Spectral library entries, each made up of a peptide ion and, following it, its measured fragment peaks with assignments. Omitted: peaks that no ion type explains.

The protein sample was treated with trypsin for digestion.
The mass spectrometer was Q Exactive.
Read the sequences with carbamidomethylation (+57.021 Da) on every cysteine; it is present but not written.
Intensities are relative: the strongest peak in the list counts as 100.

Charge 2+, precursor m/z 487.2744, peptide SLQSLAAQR
173.1274(100)(a2) 175.1179(34)(y1) 201.1220(33)(b2) 303.1752(5)(y2) 329.1799(2)(b3)
374.2121(24)(y3) 378.2090(46)(y7-H2O^2) 445.2494(52)(y4) 558.3318(24)(y5) 645.3638(92)(y6)
756.3931(16)(y7-NH3) 773.4214(59)(y7)
Confidence in the match: very high

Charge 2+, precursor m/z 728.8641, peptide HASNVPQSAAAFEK
147.1121(12)(y1) 181.1077(22)(a2) 209.1023(100)(b2) 258.1435(8)(y2-H2O) 410.1769(9)(b4)
423.2210(12)(y3) 481.2497(20)(a5) 494.2588(7)(y4) 509.2437(69)(b5) 719.8551(17)(p-H2O^2)
948.4749(86)(y9) 1034.4973(4)(b11) 1248.6185(46)(y12) 1319.6459(7)(y13)
Confidence in the match: very high

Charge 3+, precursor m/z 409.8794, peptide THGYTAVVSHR
175.1184(31)(y1) 195.0870(8)(int(HG)) 225.0972(4)(int(SH)) 239.1129(19)(b2) 249.6422(10)(y4^2)
296.1340(2)(b3) 299.1760(2)(y5^2) 312.1765(10)(y2) 382.1830(4)(y3-NH3) 399.2084(94)(y3)
459.1986(4)(b4) 498.2766(100)(y4) 542.2336(10)(b5-H2O) 560.2448(7)(b5) 597.3455(27)(y5)
603.2853(2)(a6) 613.2705(20)(b6-H2O) 631.2811(47)(b6) 668.3806(4)(y6) 730.3502(17)(b7)
Confidence in the match: very high

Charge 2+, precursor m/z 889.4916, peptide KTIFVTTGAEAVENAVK
147.1119(22)(y1) 201.1225(13)(int(VT)) 431.2581(23)(y4) 560.3036(13)(y5) 589.3680(41)(b5)
766.9016(5)(b15^2) 987.5071(37)(y10) 1088.5531(29)(y11) 1189.6003(100)(y12) 1288.6686(31)(y13)
1435.7373(14)(y14)
Confidence in the match: very high

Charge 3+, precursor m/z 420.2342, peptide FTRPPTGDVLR
175.1177(31)(y1) 221.1267(11)(a2) 258.1539(11)(int(TR)) 288.2014(15)(y2) 387.2691(32)(y3)
405.2225(10)(b3) 427.7380(3)(y8^2) 496.7829(9)(y9-H2O^2) 505.7874(34)(y9^2) 547.3063(36)(y10-H2O^2)
556.3110(100)(y10^2) 559.3162(37)(y5) 660.3625(6)(y6) 854.4688(25)(y8)
Confidence in the match: very high

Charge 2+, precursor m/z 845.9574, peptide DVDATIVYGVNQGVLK
147.1122(5)(y1) 187.1067(49)(a2) 215.1018(28)(b2) 260.1947(5)(y2) 270.1076(31)(int(DAT-H2O))
288.1176(5)(int(DAT)) 330.1279(48)(b3) 401.1639(17)(b4) 416.2843(11)(y4) 484.2014(84)(b5-H2O)
502.2107(21)(b5) 597.2850(49)(b6-H2O) 615.2975(5)(b6) 658.3846(22)(y6) 814.4753(69)(y8)
977.5355(100)(y9) 1076.6073(86)(y10) 1189.6907(20)(y11) 1190.6946(27)(y11 13C)
Confidence in the match: very high